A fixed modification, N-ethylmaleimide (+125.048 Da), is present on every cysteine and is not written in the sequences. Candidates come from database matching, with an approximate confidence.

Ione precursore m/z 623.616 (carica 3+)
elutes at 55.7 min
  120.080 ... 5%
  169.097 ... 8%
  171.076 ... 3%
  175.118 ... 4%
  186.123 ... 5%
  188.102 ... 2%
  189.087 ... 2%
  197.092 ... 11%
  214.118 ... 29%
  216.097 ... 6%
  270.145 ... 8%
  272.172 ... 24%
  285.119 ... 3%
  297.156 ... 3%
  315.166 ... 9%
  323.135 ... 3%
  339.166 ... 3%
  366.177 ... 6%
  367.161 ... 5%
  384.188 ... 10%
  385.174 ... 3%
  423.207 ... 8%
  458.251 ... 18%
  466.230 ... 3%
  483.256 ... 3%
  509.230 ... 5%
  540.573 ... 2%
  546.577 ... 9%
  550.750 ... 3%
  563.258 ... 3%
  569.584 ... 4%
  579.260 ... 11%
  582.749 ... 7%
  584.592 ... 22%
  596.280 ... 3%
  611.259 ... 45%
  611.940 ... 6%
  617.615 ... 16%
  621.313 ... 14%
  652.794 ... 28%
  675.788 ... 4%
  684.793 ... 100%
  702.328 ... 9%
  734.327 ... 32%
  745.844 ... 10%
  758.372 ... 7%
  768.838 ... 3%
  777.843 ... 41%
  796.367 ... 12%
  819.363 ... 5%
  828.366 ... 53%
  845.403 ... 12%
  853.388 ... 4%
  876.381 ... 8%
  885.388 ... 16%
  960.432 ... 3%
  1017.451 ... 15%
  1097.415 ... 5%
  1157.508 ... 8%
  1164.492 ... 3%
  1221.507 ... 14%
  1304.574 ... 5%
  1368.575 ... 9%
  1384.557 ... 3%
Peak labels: 120.080 [imm(F)], 171.076 [TS-H2O internal], 175.118 [y1+], 186.123 [a2+], 188.102 [NT-CO internal], 189.087 [TS internal], 197.092 [b2-NH3+], 214.118 [b2+], 216.097 [NT internal], 272.172 [y2+], 297.156 [b3-H2O+], 315.166 [b3+], 384.188 [b4-H2O+], 385.174 [b4-NH3+], 423.207 [y6++], 458.251 [y3+], 483.256 [b5-H2O+], 509.230 [y8++], 550.750 [y9-CH4SO++], 579.260 [y10-CH4SO++], 582.749 [y9++], 611.259 [y10++], 617.615 [prec-H2O+++], 621.313 [y4+], 652.794 [y11-CH4SO++], 675.788 [y11-H2O++], 684.793 [y11++], 702.328 [y12-CH4SO++], 734.327 [y12++], 745.844 [y13-CH4SO++], 758.372 [y5+], 768.838 [y13-H2O++], 777.843 [y13++], 796.367 [y14-CH4SO++], 819.363 [y14-H2O++], 828.366 [y14++], 845.403 [y6+], 853.388 [y15-CH4SO++], 876.381 [y15-H2O++], 885.388 [y15++], 960.432 [y7+], 1017.451 [y8+], 1157.508 [y10-CH4SO+], 1164.492 [y9+], 1221.507 [y10+], 1304.574 [y11-CH4SO+], 1368.575 [y11+]
Peptide call: VNTSVFGM(+15.99)GDSHYWPR (confident)
Modified residues: oxidation on M8 | Theoretical neutral mass: 1867.8312 Da | Backbone bonds with an ion: 15 of 15 | Observed mass: 1867.826 Da

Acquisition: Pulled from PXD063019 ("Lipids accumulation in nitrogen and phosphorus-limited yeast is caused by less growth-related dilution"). The study's record names Yarrowia lipolytica and Rhodotorula toruloides. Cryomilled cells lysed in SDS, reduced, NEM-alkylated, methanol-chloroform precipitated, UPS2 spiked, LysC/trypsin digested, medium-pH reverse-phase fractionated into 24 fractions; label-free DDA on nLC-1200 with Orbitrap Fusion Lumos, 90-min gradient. Proteins were digested with trypsin. Peptides were fragmented with HCD.